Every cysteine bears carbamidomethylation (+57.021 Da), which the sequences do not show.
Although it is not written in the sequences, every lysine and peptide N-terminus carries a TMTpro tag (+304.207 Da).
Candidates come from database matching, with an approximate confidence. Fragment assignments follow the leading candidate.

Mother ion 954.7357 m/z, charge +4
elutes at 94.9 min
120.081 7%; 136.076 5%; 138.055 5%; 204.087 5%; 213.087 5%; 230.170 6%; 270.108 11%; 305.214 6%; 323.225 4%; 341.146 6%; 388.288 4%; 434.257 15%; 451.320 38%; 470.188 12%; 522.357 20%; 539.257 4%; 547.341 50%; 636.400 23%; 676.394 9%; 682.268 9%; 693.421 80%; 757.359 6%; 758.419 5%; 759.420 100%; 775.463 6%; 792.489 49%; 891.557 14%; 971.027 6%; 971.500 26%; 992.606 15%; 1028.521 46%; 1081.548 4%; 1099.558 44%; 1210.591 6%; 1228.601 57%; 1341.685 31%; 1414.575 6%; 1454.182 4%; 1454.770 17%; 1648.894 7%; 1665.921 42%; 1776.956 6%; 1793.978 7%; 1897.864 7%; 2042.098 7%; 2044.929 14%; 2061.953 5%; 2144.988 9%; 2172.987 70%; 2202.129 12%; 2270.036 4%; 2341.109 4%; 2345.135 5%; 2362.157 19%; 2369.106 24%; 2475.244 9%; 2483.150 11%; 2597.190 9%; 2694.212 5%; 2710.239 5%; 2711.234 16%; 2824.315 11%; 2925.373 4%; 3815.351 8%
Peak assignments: none
Candidate sequences: no peptide assigned
Observed mass: 3814.914 Da

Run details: The sample was prepared from Rattus norvegicus. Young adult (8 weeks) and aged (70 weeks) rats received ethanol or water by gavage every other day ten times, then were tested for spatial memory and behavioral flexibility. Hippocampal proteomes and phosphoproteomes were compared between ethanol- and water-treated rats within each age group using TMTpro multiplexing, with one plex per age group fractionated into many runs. Recorded for this sample: material: hippocampus; time: young adult (8 weeks old at start); tmt mix: ethanol gavage and water gavage rats; fraction: 24. Protease used: trypsin. The measurements were made on Q Exactive HF.